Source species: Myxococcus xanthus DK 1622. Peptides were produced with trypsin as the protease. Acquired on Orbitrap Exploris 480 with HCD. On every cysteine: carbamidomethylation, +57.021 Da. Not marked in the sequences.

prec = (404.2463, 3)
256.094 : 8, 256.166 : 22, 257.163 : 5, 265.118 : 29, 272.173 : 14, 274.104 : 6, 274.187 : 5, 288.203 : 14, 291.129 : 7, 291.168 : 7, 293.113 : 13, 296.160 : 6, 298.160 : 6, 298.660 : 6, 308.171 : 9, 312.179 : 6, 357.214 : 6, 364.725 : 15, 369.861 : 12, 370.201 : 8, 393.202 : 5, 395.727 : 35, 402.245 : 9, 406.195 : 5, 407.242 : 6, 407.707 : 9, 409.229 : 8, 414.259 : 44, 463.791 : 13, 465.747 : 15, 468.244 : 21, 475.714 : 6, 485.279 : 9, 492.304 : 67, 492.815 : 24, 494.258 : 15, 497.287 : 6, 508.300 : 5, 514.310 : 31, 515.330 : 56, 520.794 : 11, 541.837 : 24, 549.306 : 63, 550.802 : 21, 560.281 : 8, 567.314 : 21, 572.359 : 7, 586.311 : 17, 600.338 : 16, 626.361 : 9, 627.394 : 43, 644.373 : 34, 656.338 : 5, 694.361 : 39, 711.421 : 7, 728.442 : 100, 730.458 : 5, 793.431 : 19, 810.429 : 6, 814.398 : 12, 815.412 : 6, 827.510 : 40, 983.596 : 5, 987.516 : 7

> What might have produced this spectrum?
GAVGVVTLNRPK - very high

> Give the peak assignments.
256.166 is internal-VGV | 357.214 is internal-GVVT | 364.725 is y6++ | 414.259 is y7++ | 463.791 is y8++ | 492.304 is y9++ | 497.287 is y4-NH3 | 514.310 is y4 | 541.837 is y10++ | 627.394 is y5 | 711.421 is y6-NH3 | 728.442 is y6 | 827.510 is y7 | 983.596 is y9
Probable co-eluting peptide: AADGTVLGHVGEVHPR (4+, m/z 404.46): 272.173 is y2 | 409.229 is y3 | 508.300 is y4 | 694.361 is y6 | 793.431 is y7 | 987.516 is y9